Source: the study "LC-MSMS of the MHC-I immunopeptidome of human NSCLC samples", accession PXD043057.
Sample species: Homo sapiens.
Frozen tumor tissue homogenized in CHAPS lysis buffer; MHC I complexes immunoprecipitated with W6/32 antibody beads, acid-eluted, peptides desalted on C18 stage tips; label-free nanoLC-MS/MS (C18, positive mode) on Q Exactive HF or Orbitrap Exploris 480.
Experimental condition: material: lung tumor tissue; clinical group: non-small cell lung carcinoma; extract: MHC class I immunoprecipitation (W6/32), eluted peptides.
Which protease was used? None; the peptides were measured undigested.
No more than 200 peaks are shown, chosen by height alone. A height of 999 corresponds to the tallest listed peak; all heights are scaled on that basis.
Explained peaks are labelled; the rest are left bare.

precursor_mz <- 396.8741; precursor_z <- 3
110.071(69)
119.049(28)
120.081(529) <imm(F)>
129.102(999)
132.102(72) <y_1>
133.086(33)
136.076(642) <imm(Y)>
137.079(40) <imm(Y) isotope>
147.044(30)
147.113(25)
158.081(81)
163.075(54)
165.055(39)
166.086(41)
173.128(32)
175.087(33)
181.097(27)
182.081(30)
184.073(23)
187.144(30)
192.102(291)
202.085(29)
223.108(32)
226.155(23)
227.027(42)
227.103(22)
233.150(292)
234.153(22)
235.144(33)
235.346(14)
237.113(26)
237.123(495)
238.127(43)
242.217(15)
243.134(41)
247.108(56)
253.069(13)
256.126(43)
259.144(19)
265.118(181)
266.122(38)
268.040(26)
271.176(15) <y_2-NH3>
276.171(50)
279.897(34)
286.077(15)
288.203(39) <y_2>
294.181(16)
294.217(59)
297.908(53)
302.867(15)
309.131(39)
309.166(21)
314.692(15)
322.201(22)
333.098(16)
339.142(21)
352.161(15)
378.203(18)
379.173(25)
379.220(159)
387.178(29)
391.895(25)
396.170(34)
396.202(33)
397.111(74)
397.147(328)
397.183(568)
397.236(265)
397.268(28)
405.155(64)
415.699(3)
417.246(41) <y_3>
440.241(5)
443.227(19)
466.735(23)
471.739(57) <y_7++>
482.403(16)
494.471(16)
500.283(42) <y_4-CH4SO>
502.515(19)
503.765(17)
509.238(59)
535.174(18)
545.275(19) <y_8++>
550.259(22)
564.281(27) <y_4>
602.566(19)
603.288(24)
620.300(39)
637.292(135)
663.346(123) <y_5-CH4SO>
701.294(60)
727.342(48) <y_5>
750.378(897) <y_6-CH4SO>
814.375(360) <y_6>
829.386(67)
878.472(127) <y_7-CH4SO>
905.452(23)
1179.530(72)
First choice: VFKSYM[+15.9949]ERL, probability 99%
Mods: oxidation on M6 | Molecular formula: C54H85N13O15S | Bonds covered: 8 of 8 | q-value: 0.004 | Observed mass: 1187.600 Da | Order not shown by the fragments: none